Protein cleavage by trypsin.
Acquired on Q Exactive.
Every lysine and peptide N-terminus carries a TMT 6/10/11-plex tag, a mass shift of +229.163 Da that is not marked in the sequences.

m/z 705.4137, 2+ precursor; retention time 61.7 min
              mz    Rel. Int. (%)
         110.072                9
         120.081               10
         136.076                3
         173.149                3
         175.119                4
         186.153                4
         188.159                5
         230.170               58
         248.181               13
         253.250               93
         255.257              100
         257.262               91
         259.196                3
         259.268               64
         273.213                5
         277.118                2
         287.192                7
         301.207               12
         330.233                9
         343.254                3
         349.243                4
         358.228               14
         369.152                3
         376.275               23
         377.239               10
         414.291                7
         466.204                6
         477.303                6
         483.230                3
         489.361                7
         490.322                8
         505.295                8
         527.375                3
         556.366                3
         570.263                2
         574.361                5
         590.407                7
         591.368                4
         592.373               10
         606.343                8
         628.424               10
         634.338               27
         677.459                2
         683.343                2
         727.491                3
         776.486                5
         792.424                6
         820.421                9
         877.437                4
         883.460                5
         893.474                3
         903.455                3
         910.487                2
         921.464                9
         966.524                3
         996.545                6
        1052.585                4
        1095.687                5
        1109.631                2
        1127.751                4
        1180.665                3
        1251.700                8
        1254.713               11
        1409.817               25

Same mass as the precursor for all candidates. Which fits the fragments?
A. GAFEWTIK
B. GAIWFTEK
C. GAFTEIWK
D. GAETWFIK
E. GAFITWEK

It is A, GAFEWTIK. Counting the matched b and y ions gives 11 for A, 4 for B, 6 for C, 6 for D and 5 for E.

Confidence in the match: 99%
Ion assignments: imm(F) at 120.081, tag ion at 230.170, a1 at 259.196, b1 at 287.192, a2 at 330.233, b2 at 358.228, y1 at 376.275, a3 at 477.303, y2 at 489.361, b3 at 505.295, y3 at 590.407, a4 at 606.343, b4 at 634.338, y4 at 776.486, a5 at 792.424, b5 at 820.421, a6 at 893.474, b6-H2O at 903.455, b6 at 921.464, y6 at 1052.585, prec at 1409.817